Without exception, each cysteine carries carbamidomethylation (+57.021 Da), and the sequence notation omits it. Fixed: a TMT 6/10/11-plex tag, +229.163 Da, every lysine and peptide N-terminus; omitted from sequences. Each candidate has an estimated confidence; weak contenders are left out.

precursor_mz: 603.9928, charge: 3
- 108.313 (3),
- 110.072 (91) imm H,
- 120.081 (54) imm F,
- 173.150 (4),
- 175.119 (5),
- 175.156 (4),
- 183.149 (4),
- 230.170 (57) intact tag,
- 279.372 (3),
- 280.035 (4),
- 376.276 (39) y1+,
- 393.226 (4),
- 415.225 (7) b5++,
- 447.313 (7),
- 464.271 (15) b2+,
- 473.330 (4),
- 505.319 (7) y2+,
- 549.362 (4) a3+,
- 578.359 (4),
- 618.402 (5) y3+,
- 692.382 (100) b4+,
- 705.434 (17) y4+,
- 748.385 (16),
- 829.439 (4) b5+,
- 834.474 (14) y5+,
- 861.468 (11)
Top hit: SFLDHFESLEK - firm
PTMs: only the fixed ones
Calculated mass: 1808.9714 Da
Intensity explained: 85%
Cleavages seen: 8 of 10
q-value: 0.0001
Protein: glutathione transferase (gstm.3, B8JIS5)
Position in protein: 182-192
Measured neutral mass: 1808.957 Da
Stretches of unproven order: S1-F2, L3-D4

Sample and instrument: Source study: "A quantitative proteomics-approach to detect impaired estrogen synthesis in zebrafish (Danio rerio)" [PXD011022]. Taxonomy: Danio rerio. Protease: trypsin. Data were collected on Q Exactive.